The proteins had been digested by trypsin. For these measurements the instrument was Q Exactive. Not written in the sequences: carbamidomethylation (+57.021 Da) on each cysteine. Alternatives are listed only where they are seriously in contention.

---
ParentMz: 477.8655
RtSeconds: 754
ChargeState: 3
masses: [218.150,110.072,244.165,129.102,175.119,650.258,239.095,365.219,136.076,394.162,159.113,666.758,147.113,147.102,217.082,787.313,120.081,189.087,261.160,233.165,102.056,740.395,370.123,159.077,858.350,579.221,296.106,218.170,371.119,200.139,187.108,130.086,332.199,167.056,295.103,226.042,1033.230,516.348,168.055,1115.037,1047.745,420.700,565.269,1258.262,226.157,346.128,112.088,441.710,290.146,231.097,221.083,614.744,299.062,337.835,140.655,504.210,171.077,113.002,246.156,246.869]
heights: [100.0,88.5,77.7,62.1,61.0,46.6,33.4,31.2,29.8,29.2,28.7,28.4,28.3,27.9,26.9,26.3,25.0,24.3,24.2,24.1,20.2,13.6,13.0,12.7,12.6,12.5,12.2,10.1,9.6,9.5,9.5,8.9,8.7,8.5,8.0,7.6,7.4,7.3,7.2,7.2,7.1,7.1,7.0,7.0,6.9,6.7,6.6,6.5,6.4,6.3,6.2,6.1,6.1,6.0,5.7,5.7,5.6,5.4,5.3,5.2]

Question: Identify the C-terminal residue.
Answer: R (arginine).

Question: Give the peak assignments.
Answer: H immonium 110.072; y1 175.119; y5 650.258; y6^2 394.162; a2 159.113; y11^2 666.758; y6 787.313; E immonium 102.056; y7 858.350; y4 579.221; b2 187.108; R-NH3 immonium 112.088; y2 290.146

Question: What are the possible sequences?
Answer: VSEEEAHACEDR (prob. 99%)

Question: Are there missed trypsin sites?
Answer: Missed cleavages: none.

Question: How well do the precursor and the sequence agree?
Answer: Calculated m/z 477.8650 implies an error of +1.0 ppm.

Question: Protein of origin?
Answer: Os03g0296400 protein (Os03g0296400, A0A8J8YMS4), residues 90 to 101.

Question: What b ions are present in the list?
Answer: b2.